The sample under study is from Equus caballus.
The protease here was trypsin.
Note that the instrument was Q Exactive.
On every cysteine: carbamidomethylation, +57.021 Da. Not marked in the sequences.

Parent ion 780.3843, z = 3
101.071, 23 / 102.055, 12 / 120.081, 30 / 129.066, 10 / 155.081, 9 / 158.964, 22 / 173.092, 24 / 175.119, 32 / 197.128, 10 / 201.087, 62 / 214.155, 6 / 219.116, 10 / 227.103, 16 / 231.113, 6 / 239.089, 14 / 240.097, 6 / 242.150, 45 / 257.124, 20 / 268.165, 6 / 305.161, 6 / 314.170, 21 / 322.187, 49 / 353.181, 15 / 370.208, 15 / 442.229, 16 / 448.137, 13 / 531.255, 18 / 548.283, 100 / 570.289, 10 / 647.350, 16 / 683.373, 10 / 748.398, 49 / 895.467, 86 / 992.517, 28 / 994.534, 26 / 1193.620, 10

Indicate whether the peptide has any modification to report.
Yes, the following: oxidation on M12.

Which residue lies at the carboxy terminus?
R = arginine.

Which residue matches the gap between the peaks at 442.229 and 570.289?
The step is 128.060; glutamine (Q) has residue mass 128.059 and matches it.

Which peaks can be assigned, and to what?
175.12 y1 +R
322.19 y2 +F
548.28 y4 +PE
647.35 y5 +V
748.40 y6 +T
895.47 y7 +F
994.53 y8 +V
201.09 b2 +AE
314.17 b3 +L
442.23 b4 +Q
570.29 b5 +Q
683.37 b6 +I
305.16 y2-NH3
531.26 y4-NH3
173.09 a2
197.13 internal VP
214.16 internal LQ-CO
227.10 internal PE
242.15 internal LQ
257.12 internal QQ
370.21 internal LQQ
101.07 imm. Q
102.06 imm. E
120.08 imm. F

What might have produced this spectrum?
AELQQIATNDNM(+15.99)VFTVPEFR
Est. probability: 99%
Close rivals: none

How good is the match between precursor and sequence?
The m/z should be 780.3827 in theory, so the error is +2.0 ppm.

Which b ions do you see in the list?
b2, b3, b4, b5 and b6.